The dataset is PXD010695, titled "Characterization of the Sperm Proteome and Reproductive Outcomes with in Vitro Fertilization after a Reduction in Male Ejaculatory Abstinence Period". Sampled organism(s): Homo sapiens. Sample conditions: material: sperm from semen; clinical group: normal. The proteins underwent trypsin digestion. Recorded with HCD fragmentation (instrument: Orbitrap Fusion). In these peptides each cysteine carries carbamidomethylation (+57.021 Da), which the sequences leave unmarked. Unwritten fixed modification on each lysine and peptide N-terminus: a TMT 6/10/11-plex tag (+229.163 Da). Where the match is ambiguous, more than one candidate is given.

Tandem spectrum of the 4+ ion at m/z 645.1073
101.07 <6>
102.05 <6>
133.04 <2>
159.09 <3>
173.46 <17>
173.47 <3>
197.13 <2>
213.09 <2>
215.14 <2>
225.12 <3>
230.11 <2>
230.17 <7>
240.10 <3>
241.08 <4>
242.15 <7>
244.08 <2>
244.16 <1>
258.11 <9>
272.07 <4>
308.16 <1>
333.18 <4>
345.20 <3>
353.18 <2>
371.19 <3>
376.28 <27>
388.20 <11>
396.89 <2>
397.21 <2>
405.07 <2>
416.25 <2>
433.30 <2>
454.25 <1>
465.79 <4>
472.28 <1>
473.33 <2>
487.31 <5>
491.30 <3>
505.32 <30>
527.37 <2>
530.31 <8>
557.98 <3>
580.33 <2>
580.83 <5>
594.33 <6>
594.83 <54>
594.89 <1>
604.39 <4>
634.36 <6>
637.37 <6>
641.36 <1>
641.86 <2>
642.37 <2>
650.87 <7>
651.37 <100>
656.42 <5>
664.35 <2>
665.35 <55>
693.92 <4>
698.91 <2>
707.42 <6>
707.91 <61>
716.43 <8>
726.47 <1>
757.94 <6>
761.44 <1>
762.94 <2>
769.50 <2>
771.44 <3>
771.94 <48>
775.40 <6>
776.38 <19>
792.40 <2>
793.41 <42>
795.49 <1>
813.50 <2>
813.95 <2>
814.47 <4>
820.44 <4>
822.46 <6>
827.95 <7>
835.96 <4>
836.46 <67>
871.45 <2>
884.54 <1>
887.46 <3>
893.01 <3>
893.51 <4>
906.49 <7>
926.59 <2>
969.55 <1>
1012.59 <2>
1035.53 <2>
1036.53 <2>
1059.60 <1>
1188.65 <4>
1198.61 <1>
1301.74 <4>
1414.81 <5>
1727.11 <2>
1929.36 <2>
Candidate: DKEVEELLQEIQCEK
Conf.: very high, 99%
Error: +1.0 ppm; Matched intensity: 78%; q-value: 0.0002; Observed mass: 2576.400 Da
Ions assigned:
m/z 101.07: Imm-Q
m/z 102.05: Imm-E
m/z 133.04: Imm-C(cam)
m/z 230.11: internal QE-CO
m/z 230.17: whole tag
m/z 240.10: internal QE-H2O
m/z 242.15: internal LQ
m/z 244.16: y2-H2O++
m/z 258.11: internal QE
m/z 333.18: y3++
m/z 345.20: b1
m/z 353.18: internal LQE-H2O
m/z 371.19: internal LQE
m/z 376.28: y1
m/z 388.20: y4-H2O++
m/z 397.21: y4++
m/z 416.25: b3++
m/z 465.79: b4++
m/z 487.31: y2-H2O
m/z 505.32: y2
m/z 530.31: b5++
m/z 594.83: b6++
m/z 642.37: b7-H2O++
m/z 651.37: b7++
m/z 665.35: y3
m/z 698.91: b8-H2O++
m/z 707.91: b8++
m/z 762.94: b9-H2O++
m/z 771.94: b9++
m/z 775.40: y4-H2O
m/z 776.38: y4-NH3
m/z 793.41: y4
m/z 814.47: b3-NH3
m/z 827.95: b10-NH3++
m/z 836.46: b10++
m/z 893.01: b11++
m/z 893.51: b11++ isotope
m/z 906.49: y5
m/z 1035.53: y6
m/z 1059.60: b5
m/z 1188.65: b6
m/z 1301.74: b7
m/z 1414.81: b8